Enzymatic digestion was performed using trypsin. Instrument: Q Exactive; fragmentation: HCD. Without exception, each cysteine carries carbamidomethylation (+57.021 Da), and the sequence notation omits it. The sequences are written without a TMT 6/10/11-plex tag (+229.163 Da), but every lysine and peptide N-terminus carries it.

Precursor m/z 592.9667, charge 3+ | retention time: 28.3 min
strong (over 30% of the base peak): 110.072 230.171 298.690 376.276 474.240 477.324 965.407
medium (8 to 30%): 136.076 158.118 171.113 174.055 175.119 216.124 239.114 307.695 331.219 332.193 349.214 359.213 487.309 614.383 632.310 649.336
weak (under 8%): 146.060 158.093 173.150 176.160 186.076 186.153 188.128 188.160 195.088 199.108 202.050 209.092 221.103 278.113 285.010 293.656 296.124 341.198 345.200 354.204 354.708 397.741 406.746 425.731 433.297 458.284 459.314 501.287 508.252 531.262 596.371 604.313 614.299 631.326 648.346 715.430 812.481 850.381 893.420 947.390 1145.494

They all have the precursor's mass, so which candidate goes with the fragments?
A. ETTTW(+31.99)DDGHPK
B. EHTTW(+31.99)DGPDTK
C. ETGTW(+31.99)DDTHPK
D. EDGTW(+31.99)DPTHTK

Chosen: D (EDGTW(+31.99)DPTHTK).

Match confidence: 0.90
Assignments:
376.276,y1
477.324,y2
614.383,y3
307.695,y3^2
715.430,y4
812.481,y5
406.746,y5^2
359.213,b1
474.240,b2
531.262,b3
632.310,b4
850.381,b5
965.407,b6
459.314,y2-H2O
596.371,y3-H2O
298.690,y3-H2O^2
349.214,y4-H2O^2
397.741,y5-H2O^2
614.299,b4-H2O
947.390,b6-H2O
1145.494,b8-H2O
331.219,a1
604.313,a4
171.113,internal PT-CO
199.108,internal PT
221.103,internal TH-H2O
239.114,internal TH
110.072,H immonium
230.171,intact tag